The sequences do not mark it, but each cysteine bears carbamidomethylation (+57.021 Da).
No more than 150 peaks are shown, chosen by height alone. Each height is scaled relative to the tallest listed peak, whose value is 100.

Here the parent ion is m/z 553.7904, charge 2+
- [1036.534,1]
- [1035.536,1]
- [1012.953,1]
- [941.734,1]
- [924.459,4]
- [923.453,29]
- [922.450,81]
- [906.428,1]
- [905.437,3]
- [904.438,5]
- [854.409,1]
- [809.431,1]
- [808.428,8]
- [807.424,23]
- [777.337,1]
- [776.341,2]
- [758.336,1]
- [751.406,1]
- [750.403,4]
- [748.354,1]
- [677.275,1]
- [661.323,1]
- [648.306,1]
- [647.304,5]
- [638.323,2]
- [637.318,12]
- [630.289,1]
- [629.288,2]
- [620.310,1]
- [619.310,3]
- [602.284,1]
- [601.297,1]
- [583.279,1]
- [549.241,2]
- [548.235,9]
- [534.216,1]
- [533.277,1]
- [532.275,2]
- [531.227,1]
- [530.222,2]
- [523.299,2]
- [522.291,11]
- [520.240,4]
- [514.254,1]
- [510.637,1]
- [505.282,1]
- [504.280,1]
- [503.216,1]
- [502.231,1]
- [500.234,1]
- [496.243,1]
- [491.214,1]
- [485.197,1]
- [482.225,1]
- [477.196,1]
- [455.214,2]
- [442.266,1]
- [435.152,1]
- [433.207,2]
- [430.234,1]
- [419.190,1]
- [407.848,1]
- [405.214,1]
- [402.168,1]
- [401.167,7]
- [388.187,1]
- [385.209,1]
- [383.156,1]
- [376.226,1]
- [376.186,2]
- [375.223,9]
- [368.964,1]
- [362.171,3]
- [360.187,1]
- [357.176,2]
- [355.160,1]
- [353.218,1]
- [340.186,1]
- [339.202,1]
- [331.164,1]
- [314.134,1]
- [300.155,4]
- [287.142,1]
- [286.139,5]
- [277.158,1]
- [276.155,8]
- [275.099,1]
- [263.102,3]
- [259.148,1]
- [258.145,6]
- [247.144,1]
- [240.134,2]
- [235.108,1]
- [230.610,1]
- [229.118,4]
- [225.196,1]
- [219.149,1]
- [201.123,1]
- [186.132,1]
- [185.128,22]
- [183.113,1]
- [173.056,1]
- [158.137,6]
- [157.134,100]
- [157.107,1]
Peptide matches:
1. AIDGLDFVEK: 99%
Modifications: none | Chemical formula: C50H79N11O17 | Calculated monoisotopic mass: 1105.5655 Da | Mass error: +0.6 ppm | Matched intensity: 85% | Bond coverage: 8 of 9 | Protein match: Propionate--CoA ligase (acs, O67872) | Location: 208-217 | Organism: Aquifex aeolicus | Measured neutral mass: 1105.566 Da
What each peak is: y2 (276.155), y3 (375.223), y4 (522.291), y5 (637.318), y6 (750.403), y7 (807.424), y8 (922.450), y9 (1035.536), b2 (185.128), b3 (300.155), b4 (357.176), y2-H2O (258.145), y4-H2O (504.280), y5-H2O (619.310), y8-H2O (904.438), a2 (157.134), internal-DG (173.056), internal-ID-CO (201.123), internal-FV-CO (219.149), internal-ID (229.118), internal-DF-CO (235.108), internal-FV (247.144), internal-DF (263.102), internal-IDG (286.139), internal-DFV (362.171), internal-LDF (376.186), internal-DGLD (401.167), internal-GLDF (433.207), internal-DFVE (491.214), a2 isotope (158.137), b2 isotope (186.132), y2-H2O isotope (259.148), y2 isotope (277.158), internal-IDG isotope (287.142), y3 isotope (376.226), internal-DGLD isotope (402.168), y4-H2O isotope (505.282), y4 isotope (523.299), y5-H2O isotope (620.310), y5 isotope (638.323), y6 isotope (751.406), y7 isotope (808.428), y7 2nd isotope (809.431), y8-H2O isotope (905.437), y8 isotope (923.453), y8 2nd isotope (924.459), y9 isotope (1036.534)

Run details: The sample derives from Aquifex aeolicus. Digestion: trypsin. Acquisition details: instrument Q Exactive, fragmentation HCD.